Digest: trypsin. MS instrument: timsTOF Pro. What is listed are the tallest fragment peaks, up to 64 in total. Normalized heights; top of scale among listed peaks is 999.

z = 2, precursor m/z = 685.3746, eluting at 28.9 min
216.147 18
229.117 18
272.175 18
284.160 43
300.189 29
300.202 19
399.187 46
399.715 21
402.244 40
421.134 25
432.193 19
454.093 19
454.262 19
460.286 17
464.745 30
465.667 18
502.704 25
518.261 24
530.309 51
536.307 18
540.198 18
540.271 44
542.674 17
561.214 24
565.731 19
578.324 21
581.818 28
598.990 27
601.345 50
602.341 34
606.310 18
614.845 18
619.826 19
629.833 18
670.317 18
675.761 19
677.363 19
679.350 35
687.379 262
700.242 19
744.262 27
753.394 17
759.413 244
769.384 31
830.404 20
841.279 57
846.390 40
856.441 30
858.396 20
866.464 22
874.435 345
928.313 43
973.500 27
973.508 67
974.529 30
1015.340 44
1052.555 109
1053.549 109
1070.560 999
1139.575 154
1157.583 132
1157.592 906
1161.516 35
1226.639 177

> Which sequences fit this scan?
IVSPVN[Deamidated]GTAQNLR - very high

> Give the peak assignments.
284.160 [internal-VSP] | 300.189 [b3] | 399.187 [internal-SPVN[Deamidated]] | 402.244 [y3] | 530.309 [y4] | 601.345 [y5] | 619.826 [y12-H2O^2+] | 759.413 [y7] | 856.441 [y8-H2O] | 874.435 [y8] | 973.508 [y9] | 1052.555 [y10-H2O] | 1053.549 [y10-NH3] | 1070.560 [y10] | 1139.575 [y11-H2O] | 1157.592 [y11]

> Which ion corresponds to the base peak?
The ion at m/z 1070.560 is y10, corresponding to the last 10 residues (PVNGTAQNLR), charge 1+.

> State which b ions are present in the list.
b3.

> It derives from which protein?
Membrane fusion protein (MFP) family protein (rsaE, A0A0H3C6E1), residues 288 to 300.